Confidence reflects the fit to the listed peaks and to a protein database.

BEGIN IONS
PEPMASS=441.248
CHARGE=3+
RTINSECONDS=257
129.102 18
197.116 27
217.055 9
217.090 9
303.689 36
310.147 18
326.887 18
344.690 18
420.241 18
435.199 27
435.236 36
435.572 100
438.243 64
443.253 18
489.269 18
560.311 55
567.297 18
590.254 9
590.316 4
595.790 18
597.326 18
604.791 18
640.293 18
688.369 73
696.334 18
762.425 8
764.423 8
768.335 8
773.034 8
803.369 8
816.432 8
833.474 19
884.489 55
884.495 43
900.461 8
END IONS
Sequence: KATHPVQAINSR 0.90
Chemical formula: C56H96N20O17
Calculated mass: 1320.7262 Da
Cleavages seen: 5 of 11
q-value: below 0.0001
Marked peaks: 435.572 is precursor-NH3 3+, 688.369 is y6, 438.243 is b4, 560.311 is y5, 884.495 is y8, 435.236 is int THPV, 833.474 is b8, 344.690 is y6 2+, 420.241 is b4-H2O, 489.269 is y4, 597.326 is y11 2+, 762.425 is b7, 816.432 is b8-NH3

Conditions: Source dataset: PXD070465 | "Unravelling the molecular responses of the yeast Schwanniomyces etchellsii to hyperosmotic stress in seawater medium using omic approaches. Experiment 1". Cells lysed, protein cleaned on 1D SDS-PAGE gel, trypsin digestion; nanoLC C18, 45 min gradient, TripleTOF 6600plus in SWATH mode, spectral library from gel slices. The sample: organism: Schwanniomyces etchellsii; strain: CECT 11406; material: yeast cells. The protease here was trypsin. MS/MS acquired on TripleTOF 6600+.